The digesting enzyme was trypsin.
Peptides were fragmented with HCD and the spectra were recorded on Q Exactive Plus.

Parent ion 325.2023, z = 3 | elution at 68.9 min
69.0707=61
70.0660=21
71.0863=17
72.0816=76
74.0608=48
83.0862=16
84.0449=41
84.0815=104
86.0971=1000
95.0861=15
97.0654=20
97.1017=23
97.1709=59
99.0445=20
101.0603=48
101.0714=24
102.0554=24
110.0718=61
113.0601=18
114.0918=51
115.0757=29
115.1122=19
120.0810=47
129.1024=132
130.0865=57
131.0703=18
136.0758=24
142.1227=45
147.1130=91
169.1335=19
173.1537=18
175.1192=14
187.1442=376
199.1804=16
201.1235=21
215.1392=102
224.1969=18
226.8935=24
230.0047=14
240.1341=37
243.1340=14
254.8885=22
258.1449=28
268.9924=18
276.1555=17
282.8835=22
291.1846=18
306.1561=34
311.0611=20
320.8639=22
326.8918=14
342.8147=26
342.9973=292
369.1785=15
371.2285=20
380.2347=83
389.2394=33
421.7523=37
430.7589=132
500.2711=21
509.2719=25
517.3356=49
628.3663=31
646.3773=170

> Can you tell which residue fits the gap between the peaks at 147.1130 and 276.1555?
Between the peaks lies a gap of 129.0425, matching glutamate (E), for which the residue mass is 129.0426.

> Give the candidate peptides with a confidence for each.
ITIEKLEK
How sure: 0.99

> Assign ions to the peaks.
147.1130 [y1], 74.0608 [y1++], 276.1555 [y2], 389.2394 [y3], 517.3356 [y4], 646.3773 [y5], 380.2347 [y6++], 430.7589 [y7++], 215.1392 [b2], 129.1024 [y1-H2O], 130.0865 [y1-NH3], 258.1449 [y2-H2O], 371.2285 [y3-H2O], 628.3663 [y5-H2O], 421.7523 [y7-H2O++], 187.1442 [a2], 243.1340 [internal-IE], 500.2711 [internal-EKLE], 84.0449 [immonium E-H2O], 84.0815 [immonium K-NH3], 86.0971 [immonium L/I], 102.0554 [immonium E]